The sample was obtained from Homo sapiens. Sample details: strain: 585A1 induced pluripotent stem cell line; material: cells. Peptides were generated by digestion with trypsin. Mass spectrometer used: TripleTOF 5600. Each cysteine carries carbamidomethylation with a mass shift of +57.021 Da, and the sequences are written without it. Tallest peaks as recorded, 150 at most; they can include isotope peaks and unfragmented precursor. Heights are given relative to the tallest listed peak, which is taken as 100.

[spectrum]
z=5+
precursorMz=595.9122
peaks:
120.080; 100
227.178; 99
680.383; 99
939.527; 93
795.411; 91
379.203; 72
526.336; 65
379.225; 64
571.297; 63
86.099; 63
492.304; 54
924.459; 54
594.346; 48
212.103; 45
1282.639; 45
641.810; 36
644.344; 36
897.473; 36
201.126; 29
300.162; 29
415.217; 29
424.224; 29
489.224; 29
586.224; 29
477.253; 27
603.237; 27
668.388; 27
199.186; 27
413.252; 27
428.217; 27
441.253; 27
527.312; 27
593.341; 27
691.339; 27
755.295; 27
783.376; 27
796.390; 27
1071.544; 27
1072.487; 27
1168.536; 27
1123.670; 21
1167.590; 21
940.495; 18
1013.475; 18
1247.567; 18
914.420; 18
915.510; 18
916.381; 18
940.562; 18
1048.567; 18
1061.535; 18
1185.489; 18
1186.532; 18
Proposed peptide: ILEAVGLQDIAPSPAAFPNFEDSTLFGR (90%)
Chemical formula: C136H207N33O42 | Calculated monoisotopic mass: 2974.5076 Da | Error: +5.7 ppm | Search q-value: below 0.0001 | Protein's organism: Homo sapiens
Ion assignments: 379.20: y3, 492.30: y4, 593.34: y5, 680.38: y6, 795.41: y7, 924.46: y8, 1071.54: y9, 1282.64: y11, 641.81: y11^2, 227.18: b2, 526.34: b5, 939.53: b9, 1123.67: b11, 1168.54: y10-NH3, 199.19: a2, 424.22: internal PSPAA, 428.22: internal QDIA, 571.30: internal PSPAAF, 86.10: immonium L/I, 120.08: immonium F